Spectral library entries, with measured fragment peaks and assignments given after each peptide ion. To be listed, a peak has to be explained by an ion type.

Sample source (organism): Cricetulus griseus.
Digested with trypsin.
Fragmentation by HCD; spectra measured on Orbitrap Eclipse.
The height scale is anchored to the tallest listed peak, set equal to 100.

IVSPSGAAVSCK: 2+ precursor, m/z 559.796
MZ=129.102; abundance=35; ann=y1-H2O
MZ=147.112; abundance=16; ann=y1
MZ=157.097; abundance=16; ann=int(SP-CO)
MZ=185.092; abundance=20; ann=int(SP)
MZ=185.164; abundance=95; ann=a2
MZ=213.159; abundance=55; ann=b2
MZ=216.097; abundance=23; ann=int(SGA)
MZ=300.192; abundance=15; ann=b3
MZ=337.153; abundance=10; ann=y3
MZ=410.205; abundance=58; ann=y9 2+
MZ=436.227; abundance=9; ann=y4
MZ=444.716; abundance=16; ann=y10-H2O 2+
MZ=453.720; abundance=30; ann=y10 2+
MZ=507.255; abundance=10; ann=y5
MZ=635.318; abundance=20; ann=y7
MZ=722.355; abundance=45; ann=y8
MZ=819.401; abundance=56; ann=y9
MZ=906.432; abundance=100; ann=y10
MZ=1005.489; abundance=10; ann=y11
How sure: 0.99

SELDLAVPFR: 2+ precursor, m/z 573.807
MZ=120.081; abundance=4; ann=immonium F
MZ=175.119; abundance=13; ann=y1
MZ=185.128; abundance=4; ann=int(LA)
MZ=189.087; abundance=60; ann=a2
MZ=201.123; abundance=8; ann=int(LD-CO)
MZ=217.082; abundance=100; ann=b2
MZ=229.118; abundance=13; ann=int(LD)
MZ=300.155; abundance=6; ann=int(DLA)
MZ=312.156; abundance=3; ann=b3-H2O
MZ=322.186; abundance=2; ann=y2
MZ=330.165; abundance=11; ann=b3
MZ=399.220; abundance=3; ann=int(DLAV)
MZ=402.213; abundance=16; ann=y3-NH3
MZ=413.237; abundance=4; ann=int(LDLA)
MZ=419.239; abundance=60; ann=y3
MZ=427.180; abundance=12; ann=b4-H2O
MZ=445.192; abundance=20; ann=b4
MZ=518.308; abundance=42; ann=y4
MZ=530.281; abundance=3; ann=a5
MZ=558.274; abundance=3; ann=b5
MZ=589.343; abundance=77; ann=y5
MZ=611.302; abundance=3; ann=b6-H2O
MZ=702.429; abundance=48; ann=y6
MZ=817.455; abundance=68; ann=y7
MZ=930.543; abundance=38; ann=y8
How sure: 0.99